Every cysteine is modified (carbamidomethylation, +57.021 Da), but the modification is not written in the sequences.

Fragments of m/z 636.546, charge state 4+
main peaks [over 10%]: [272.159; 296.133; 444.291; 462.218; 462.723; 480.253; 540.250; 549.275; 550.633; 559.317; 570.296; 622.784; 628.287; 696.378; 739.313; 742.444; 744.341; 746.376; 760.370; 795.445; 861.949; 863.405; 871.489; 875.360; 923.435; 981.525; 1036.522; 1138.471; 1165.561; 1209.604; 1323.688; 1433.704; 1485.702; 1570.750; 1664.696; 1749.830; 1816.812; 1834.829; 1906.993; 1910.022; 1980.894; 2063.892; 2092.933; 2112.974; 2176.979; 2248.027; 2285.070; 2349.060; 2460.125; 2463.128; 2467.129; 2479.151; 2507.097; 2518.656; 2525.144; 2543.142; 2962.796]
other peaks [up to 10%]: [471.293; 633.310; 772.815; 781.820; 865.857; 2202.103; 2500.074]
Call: GHTAISYCHETM[+15.9949]TGWVHDVLGR (0.90)
Modifications: oxidation on M12 | Elemental formula: C109H163N33O34S2 | Calculated monoisotopic mass: 2542.1482 Da | Intensity explained: 44% | Organism: Mus musculus
Peak annotations:
| m/z | ion |
|---|---|
| 444.291 | y4 |
| 559.317 | y5 |
| 696.378 | y6 |
| 795.445 | y7 |
| 981.525 | y8 |
| 570.296 | y10^2 |
| 2063.892 | y17 |
| 2176.979 | y18 |
| 2248.027 | y19 |
| 2349.060 | y20 |
| 296.133 | b3 |
| 480.253 | b5 |
| 781.820 | b14^2 |
| 2112.974 | y18-CH4SO |
| 2285.070 | y20-CH4SO |
| 549.275 | b6-H2O |
| 1138.471 | b10-H2O |
| 772.815 | b14-H2O^2 |
| 865.857 | b15-H2O^2 |
| 2543.142 | parent |
| 272.159 | internal AIS |

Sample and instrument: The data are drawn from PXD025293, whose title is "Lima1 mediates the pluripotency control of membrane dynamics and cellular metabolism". Sample origin: Mus musculus. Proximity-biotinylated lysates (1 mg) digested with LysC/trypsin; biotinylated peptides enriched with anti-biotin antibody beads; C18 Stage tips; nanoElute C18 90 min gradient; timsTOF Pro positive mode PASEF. Sample conditions: treatment: proximity-dependent biotinylation of Lima1 interactors; extract: anti-biotin antibody enrichment of biotinylated peptides. Enzymatic digestion was performed using trypsin. Spectra from timsTOF Pro. Note that fragments of known charge are reported as if singly charged.